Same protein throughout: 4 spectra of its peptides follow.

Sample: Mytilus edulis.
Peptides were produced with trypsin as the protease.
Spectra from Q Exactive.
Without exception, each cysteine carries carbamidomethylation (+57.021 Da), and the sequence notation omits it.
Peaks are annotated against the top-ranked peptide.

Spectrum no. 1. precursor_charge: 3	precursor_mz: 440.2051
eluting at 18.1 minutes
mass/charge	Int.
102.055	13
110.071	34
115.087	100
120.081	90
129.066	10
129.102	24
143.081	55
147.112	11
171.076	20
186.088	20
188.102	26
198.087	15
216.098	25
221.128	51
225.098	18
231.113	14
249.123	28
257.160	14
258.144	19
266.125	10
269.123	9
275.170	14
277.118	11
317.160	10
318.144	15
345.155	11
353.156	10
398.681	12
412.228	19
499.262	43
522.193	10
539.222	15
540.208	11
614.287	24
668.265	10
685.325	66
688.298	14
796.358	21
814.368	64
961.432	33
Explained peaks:
| m/z | ion |
|---|---|
| 102.055 | Imm-E |
| 110.071 | Imm-H |
| 115.087 | a2+ |
| 120.081 | Imm-F |
| 129.102 | y1-H2O+ |
| 143.081 | b2+ |
| 147.112 | y1+ |
| 186.088 | internal-AN |
| 188.102 | internal-NT-CO |
| 198.087 | internal-NT-H2O |
| 216.098 | internal-NT |
| 221.128 | internal-TF-CO |
| 225.098 | internal-SH |
| 231.113 | internal-TF-H2O |
| 249.123 | internal-TF |
| 257.160 | y2-H2O+ |
| 258.144 | y2-NH3+ |
| 266.125 | internal-HQ |
| 275.170 | y2+ |
| 277.118 | internal-FE |
| 353.156 | internal-SHQ |
| 398.681 | y7-H2O++ |
| 412.228 | y3+ |
| 499.262 | y4+ |
| 614.287 | y5+ |
| 685.325 | y6+ |
| 688.298 | b7-NH3+ |
| 796.358 | y7-H2O+ |
| 814.368 | y7+ |
| 961.432 | y8+ |
Peptide candidates:
1. AANTFEADSHQK [0.99]

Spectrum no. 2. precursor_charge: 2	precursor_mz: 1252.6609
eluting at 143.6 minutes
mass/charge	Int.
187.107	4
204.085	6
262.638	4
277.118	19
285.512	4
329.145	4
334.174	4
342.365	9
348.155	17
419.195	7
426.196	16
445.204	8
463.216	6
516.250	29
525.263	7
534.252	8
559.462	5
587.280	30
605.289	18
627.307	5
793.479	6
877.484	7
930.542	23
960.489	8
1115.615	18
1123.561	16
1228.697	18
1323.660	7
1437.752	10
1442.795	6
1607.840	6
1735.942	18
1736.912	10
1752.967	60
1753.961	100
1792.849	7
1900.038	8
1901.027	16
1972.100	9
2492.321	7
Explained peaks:
| m/z | ion |
|---|---|
| 187.107 | b2+ |
| 277.118 | internal-FE |
| 329.145 | internal-VND |
| 334.174 | b3+ |
| 348.155 | internal-FEA |
| 426.196 | internal-PVND |
| 445.204 | b4-H2O+ |
| 463.216 | b4+ |
| 516.250 | b5-H2O+ |
| 525.263 | internal-PVNDV |
| 534.252 | b5+ |
| 587.280 | b6-H2O+ |
| 605.289 | b6+ |
| 793.479 | y7+ |
| 930.542 | y8+ |
| 1115.615 | y10+ |
| 1228.697 | y11+ |
| 1442.795 | y13+ |
| 1735.942 | y16-NH3+ |
| 1752.967 | y16+ |
| 1753.961 | y16+ isotope |
| 1900.038 | y17+ |
| 1901.027 | y17+ isotope |
Peptide candidates:
1. SVFEAAFPVNDVINAHYSILGLK [0.99]

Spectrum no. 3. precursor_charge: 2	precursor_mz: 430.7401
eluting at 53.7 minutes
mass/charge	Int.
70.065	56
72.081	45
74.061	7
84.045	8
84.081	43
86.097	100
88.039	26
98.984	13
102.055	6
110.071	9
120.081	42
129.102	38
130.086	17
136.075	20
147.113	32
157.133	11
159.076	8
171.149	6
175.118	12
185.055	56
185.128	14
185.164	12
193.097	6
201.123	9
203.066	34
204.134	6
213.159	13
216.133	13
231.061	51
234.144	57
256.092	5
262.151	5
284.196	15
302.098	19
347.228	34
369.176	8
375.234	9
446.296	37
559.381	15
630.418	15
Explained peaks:
| m/z | ion |
|---|---|
| 72.081 | Imm-V |
| 84.081 | Imm-K-NH3 |
| 86.097 | Imm-L/I |
| 88.039 | a1+ |
| 129.102 | y1-H2O+ |
| 130.086 | y1-NH3+ |
| 147.113 | y1+ |
| 157.133 | internal-AI-CO |
| 185.128 | internal-AI |
| 185.164 | internal-IV-CO |
| 201.123 | internal-LS |
| 203.066 | a2+ |
| 213.159 | internal-IV |
| 216.133 | y2-H2O+ |
| 231.061 | b2+ |
| 234.144 | y2+ |
| 284.196 | internal-AIV |
| 302.098 | b3+ |
| 347.228 | y3+ |
| 446.296 | y4+ |
| 559.381 | y5+ |
| 630.418 | y6+ |
Peptide candidates:
1. DDAIVLSK [0.99]

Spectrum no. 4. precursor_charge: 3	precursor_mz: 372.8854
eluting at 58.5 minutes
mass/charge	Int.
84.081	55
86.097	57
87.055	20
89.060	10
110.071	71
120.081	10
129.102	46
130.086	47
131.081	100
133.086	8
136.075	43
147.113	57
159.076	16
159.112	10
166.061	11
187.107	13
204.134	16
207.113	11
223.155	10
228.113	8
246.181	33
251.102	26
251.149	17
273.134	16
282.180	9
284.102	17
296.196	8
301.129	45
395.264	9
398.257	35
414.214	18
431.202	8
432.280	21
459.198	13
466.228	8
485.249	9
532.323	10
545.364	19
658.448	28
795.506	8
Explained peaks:
| m/z | ion |
|---|---|
| 84.081 | Imm-K-NH3 |
| 86.097 | Imm-L/I |
| 110.071 | Imm-H |
| 129.102 | y1-H2O+ |
| 130.086 | y1-NH3+ |
| 131.081 | a2+ |
| 136.075 | Imm-Y |
| 147.113 | y1+ |
| 159.076 | b2+ |
| 159.112 | internal-SV-CO |
| 187.107 | internal-SV |
| 223.155 | internal-HL-CO |
| 246.181 | y2+ |
| 251.149 | internal-HL |
| 273.134 | internal-YH-CO |
| 301.129 | internal-YH |
| 398.257 | y7++ |
| 414.214 | internal-YHL |
| 431.202 | a4+ |
| 432.280 | y4+ |
| 459.198 | b4+ |
| 485.249 | internal-AYHL |
| 545.364 | y5+ |
| 658.448 | y6+ |
| 795.506 | y7+ |
Peptide candidates:
1. SAYHLLSVVK [0.99]

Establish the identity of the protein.
Dolichyl-diphosphooligosaccharide--protein glycosyltransferase subunit 2 (MEDL_56107, A0A8S3UP20).

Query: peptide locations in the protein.
SVFEAAFPVNDVINAHYSILGLK (36-58), SAYHLLSVVK (247-256), DDAIVLSK (311-318), AANTFEADSHQK (403-414).

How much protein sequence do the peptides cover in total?
A total of 53 of 612 residues (9%).